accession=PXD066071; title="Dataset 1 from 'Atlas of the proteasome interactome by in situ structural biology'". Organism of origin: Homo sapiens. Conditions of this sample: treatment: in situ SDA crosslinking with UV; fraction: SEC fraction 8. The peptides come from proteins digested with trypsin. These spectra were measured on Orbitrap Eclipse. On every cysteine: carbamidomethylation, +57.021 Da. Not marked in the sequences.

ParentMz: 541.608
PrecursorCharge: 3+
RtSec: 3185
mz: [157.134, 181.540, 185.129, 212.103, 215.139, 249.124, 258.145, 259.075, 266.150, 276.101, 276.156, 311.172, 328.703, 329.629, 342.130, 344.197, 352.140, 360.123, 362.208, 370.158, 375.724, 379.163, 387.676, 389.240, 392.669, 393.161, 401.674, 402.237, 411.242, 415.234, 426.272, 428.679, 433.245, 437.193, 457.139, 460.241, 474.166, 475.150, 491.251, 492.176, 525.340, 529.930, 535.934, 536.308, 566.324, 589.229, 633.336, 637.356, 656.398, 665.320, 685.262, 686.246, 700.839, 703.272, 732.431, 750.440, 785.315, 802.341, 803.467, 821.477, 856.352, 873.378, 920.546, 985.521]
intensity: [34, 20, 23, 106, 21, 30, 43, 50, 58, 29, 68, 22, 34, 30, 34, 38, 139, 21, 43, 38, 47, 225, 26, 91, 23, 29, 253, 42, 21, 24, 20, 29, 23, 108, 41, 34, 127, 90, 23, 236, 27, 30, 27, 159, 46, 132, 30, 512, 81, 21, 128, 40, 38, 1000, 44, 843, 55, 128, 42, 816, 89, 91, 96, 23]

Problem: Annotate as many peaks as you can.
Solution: 276.156 (y(2) +EK); 389.240 (y(3) +L); 536.308 (y(4) +F); 637.356 (y(5) +T); 750.440 (y(6) +L); 375.724 (y(6)^2); 821.477 (y(7) +A); 411.242 (y(7)^2); 920.546 (y(8) +V); 566.324 (y(10)^2 +PN); 276.101 (b(2) +QM(ox)); 492.176 (b(4) +TD); 589.229 (b(5) +P); 703.272 (b(6) +N); 802.341 (b(7) +V); 873.378 (b(8) +A); 258.145 (y(2)-H2O); 732.431 (y(6)-H2O); 803.467 (y(7)-H2O); 402.237 (y(7)-H2O^2); 212.103 (b(2)-CH4SO); 259.075 (b(2)-NH3); 360.123 (b(3)-NH3); 474.166 (b(4)-H2O); 475.150 (b(4)-NH3); 685.262 (b(6)-H2O); 686.246 (b(6)-NH3); 785.315 (b(7)-NH3); 856.352 (b(8)-NH3); 535.934 (p-NH3^3); 157.134 (int(AL-CO)); 185.129 (int(AL)); 215.139 (int(LT)); 249.124 (int(TF)); 311.172 (int(PNV)); 344.197 (int(LTF-H2O)); 362.208 (int(LTF)); 433.245 (int(ALTF)); 491.251 (int(TFLE))

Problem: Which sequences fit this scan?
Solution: QM(ox)TDPNVALTFLEK
Confidence: 99%

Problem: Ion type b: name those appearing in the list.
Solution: b2, b4, b5, b6, b7 and b8.

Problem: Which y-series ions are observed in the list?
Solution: y2, y3, y4, y5, y6, y7, y8 and y10.